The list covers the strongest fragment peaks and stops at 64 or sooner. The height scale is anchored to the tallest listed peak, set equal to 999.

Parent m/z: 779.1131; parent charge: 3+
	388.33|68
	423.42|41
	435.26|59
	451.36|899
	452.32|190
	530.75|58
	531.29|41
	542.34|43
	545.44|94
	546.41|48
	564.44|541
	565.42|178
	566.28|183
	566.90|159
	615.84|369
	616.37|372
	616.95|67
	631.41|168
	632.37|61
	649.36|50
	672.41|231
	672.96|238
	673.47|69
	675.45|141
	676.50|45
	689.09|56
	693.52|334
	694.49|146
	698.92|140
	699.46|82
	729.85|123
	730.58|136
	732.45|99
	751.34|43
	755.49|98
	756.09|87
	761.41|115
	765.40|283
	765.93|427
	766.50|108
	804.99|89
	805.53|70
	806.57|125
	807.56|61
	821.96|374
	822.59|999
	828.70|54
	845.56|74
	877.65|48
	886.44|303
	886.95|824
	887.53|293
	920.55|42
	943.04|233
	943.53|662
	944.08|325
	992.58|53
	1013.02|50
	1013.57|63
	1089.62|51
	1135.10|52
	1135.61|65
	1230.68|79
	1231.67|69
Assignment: (+304.21)-TPEEVAEAVLDALELK(+304.21)
Assignment confidence: 99%
Modified residues: a TMTpro tag on the N-terminus and a TMTpro tag on K16
Calculated mass: 2334.3179 Da
Precursor mass error: -0.2 ppm
Taxon: Streptomyces formicae
Residues the ladder does not order: T1-E4, V5-A8, D11-A12
Assigned peaks:
	388.33|68 <unassigned>
	423.42|41 <unassigned>
	435.26|59 <unassigned>
	451.36|899 <y_1>
	452.32|190 <y_1 isotope>
	530.75|58 <unassigned>
	531.29|41 <unassigned>
	542.34|43 <unassigned>
	545.44|94 <unassigned>
	546.41|48 <unassigned>
	564.44|541 <y_2>
	565.42|178 <y_2 isotope>
	566.28|183 <b_8²⁺>
	566.90|159 <unassigned>
	615.84|369 <b_9²⁺>
	616.37|372 <unassigned>
	616.95|67 <unassigned>
	631.41|168 <unassigned>
	632.37|61 <unassigned>
	649.36|50 <unassigned>
	672.41|231 <b_10²⁺>
	672.96|238 <unassigned>
	673.47|69 <unassigned>
	675.45|141 <y_3-H2O>
	676.50|45 <unassigned>
	689.09|56 <unassigned>
	693.52|334 <y_3>
	694.49|146 <y_3 isotope>
	698.92|140 <unassigned>
	699.46|82 <unassigned>
	729.85|123 <unassigned>
	730.58|136 <unassigned>
	732.45|99 <unassigned>
	751.34|43 <unassigned>
	755.49|98 <unassigned>
	756.09|87 <unassigned>
	761.41|115 <b_4>
	765.40|283 <b_12²⁺>
	765.93|427 <unassigned>
	766.50|108 <unassigned>
	804.99|89 <unassigned>
	805.53|70 <unassigned>
	806.57|125 <y_4>
	807.56|61 <y_4 isotope>
	821.96|374 <b_13²⁺>
	822.59|999 <unassigned>
	828.70|54 <unassigned>
	845.56|74 <unassigned>
	877.65|48 <unassigned>
	886.44|303 <unassigned>
	886.95|824 <b_14²⁺>
	887.53|293 <unassigned>
	920.55|42 <unassigned>
	943.04|233 <b_15²⁺>
	943.53|662 <unassigned>
	944.08|325 <unassigned>
	992.58|53 <y_6>
	1013.02|50 <unassigned>
	1013.57|63 <unassigned>
	1089.62|51 <unassigned>
	1135.10|52 <unassigned>
	1135.61|65 <unassigned>
	1230.68|79 <b_9>
	1231.67|69 <b_9 isotope>

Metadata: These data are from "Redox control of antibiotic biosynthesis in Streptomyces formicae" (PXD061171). Sample from Streptomyces formicae. Sample conditions: material: whole-cell biomass; medium: SFM agar; time: 5 days growth. The proteins were cleaved with trypsin. Recorded with CID fragmentation (instrument: Orbitrap Eclipse). The fragment scans are low resolution (about ±0.5 m/z).